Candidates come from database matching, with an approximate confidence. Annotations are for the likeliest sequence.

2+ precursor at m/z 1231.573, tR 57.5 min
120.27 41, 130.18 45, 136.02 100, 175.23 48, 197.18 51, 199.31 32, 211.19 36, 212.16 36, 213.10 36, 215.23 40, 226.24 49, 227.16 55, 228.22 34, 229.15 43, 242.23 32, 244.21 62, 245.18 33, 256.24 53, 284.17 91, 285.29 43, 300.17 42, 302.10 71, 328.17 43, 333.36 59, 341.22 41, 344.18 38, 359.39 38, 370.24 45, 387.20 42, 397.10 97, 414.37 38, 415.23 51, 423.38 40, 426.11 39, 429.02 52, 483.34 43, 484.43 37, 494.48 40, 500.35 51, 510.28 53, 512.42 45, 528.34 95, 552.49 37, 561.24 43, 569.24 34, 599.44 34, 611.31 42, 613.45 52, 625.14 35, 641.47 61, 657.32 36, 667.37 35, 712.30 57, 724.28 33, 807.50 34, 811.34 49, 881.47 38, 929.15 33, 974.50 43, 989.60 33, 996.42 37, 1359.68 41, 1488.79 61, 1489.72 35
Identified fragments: no assignments
Putative IDs: no confident match

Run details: The sample was prepared from Flavobacterium sp. 316. Sample details: strain: DSM2064 (UW101); treatment: phosphate replete; dose: 1.4 mM KH2PO4; medium: Minimal A medium with glucose. Enzyme used for proteolysis: trypsin. Tandem mass spectra were obtained on Orbitrap Fusion ETD. Fragment m/z values are accurate only to about 0.5.